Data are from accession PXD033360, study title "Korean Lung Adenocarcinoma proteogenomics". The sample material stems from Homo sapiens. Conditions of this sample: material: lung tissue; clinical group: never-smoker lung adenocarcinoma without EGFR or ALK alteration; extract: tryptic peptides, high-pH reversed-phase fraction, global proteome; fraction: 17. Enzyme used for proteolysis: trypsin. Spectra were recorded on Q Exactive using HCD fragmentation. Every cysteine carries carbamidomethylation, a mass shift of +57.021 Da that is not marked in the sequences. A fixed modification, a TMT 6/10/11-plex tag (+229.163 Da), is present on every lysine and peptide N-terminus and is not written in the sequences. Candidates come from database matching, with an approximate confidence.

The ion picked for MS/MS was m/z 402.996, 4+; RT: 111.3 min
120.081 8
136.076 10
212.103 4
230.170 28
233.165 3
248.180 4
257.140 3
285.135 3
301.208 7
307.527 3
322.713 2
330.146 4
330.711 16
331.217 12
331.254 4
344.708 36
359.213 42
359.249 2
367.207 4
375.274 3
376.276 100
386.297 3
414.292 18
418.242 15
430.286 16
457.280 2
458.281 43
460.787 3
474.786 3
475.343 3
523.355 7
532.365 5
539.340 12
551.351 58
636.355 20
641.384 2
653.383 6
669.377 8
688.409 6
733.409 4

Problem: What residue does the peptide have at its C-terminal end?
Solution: K = lysine.

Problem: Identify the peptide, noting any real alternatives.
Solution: AIHHFIEGVK, secure, 99%

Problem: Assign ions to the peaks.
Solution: imm F 120.081 | tag ion 230.170 | int(HF-CO) 257.140 | int(HF) 285.135 | b1+ 301.208 | b4++ 344.708 | y1-NH3+ 359.249 | y1+ 376.276 | a2+ 386.297 | b2+ 414.292 | b5++ 418.242 | b6++ 474.786 | y2+ 475.343 | a3+ 523.355 | y3+ 532.365 | b3+ 551.351 | b4+ 688.409

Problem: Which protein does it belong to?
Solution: Interferon-induced protein with tetratricopeptide repeats 2 (IFIT2, P09913), residues 391 to 400.